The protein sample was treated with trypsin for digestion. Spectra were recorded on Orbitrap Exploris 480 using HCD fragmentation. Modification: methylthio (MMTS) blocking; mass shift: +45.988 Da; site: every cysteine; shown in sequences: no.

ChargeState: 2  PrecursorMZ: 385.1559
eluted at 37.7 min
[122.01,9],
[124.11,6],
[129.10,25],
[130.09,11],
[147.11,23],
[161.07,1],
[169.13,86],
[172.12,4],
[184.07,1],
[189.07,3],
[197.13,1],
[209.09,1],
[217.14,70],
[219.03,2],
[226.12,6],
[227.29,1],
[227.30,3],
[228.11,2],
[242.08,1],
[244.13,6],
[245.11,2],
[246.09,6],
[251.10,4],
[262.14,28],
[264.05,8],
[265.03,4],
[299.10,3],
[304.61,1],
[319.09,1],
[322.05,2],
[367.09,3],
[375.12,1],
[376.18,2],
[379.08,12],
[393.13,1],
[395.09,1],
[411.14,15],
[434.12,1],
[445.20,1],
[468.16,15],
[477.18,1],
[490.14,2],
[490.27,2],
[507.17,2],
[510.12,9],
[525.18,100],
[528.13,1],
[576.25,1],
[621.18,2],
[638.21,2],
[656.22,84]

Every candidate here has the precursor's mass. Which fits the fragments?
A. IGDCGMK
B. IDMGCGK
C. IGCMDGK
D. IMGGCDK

D, IMGGCDK. In terms of matched b and y ions, the counts are 2 for A, 2 for B, 2 for C and 6 for D.

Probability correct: 99%
Fragment assignments: y(1)-18 = 129.10, y(1)-17 = 130.09, y(1) = 147.11, int. MG-28 = 161.07, int. MG = 189.07, a(2) = 217.14, y(2)-18 = 244.13, y(2)-17 = 245.11, int. MGG = 246.09, y(2) = 262.14, int. GGC = 264.05, int. CD = 265.03, int. GCD = 322.05, int. GGCD = 379.08, y(3)-18 = 393.13, int. MGGC = 395.09, y(3) = 411.14, y(4) = 468.16, y(5)-18 = 507.17, y(5) = 525.18, y(6)-18 = 638.21, y(6) = 656.22